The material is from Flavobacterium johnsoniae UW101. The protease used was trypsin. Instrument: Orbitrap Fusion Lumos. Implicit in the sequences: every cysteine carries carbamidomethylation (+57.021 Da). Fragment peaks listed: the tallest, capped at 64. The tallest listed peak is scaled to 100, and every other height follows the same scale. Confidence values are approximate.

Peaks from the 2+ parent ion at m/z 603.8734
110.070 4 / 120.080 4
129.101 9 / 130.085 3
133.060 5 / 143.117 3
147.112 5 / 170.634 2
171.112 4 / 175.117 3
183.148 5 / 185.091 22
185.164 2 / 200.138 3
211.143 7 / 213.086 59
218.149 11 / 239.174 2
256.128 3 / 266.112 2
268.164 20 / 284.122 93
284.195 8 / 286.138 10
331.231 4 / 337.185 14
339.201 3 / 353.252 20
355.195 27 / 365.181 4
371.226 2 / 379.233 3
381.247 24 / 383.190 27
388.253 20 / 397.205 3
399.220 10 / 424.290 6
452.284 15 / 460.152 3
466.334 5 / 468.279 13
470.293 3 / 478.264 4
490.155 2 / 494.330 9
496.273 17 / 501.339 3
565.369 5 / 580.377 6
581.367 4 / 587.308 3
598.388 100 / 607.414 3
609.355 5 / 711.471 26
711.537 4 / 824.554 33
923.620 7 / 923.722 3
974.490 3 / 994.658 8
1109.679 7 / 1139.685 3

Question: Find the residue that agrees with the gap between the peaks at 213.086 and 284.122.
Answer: The residue matching the gap of 71.036 is alanine (A), residue mass 71.037.

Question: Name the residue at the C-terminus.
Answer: K, lysine.

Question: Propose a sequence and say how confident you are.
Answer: PDAVLIPLGIAK, confident

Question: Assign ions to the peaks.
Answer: y1-H2O (129.101) | y1-NH3 (130.085) | int(AV-CO) (143.117) | y1 (147.112) | int(AV) (171.112) | int(IP-CO) (183.148) | a2 (185.091) | y2-H2O (200.138) | int(IP) (211.143) | b2 (213.086) | y2 (218.149) | a3 (256.128) | b3-H2O (266.112) | int(PLG) (268.164) | b3 (284.122) | int(AVL) (284.195) | int(DAV) (286.138) | y3 (331.231) | a4 (355.195) | b4-H2O (365.181) | y4-NH3 (371.226) | int(IPLG) (381.247) | b4 (383.190) | y4 (388.253) | int(DAVL) (399.220) | int(PLGIA) (452.284) | a5 (468.279) | b5-H2O (478.264) | b5 (496.273) | y5 (501.339) | y6-NH3 (581.367) | y6 (598.388) | b6 (609.355) | y7 (711.471) | y8 (824.554) | y9 (923.620) | y10 (994.658) | y11 (1109.679)

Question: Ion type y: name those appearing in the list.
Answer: y1, y2, y3, y4, y5, y6, y7, y8, y9, y10 and y11.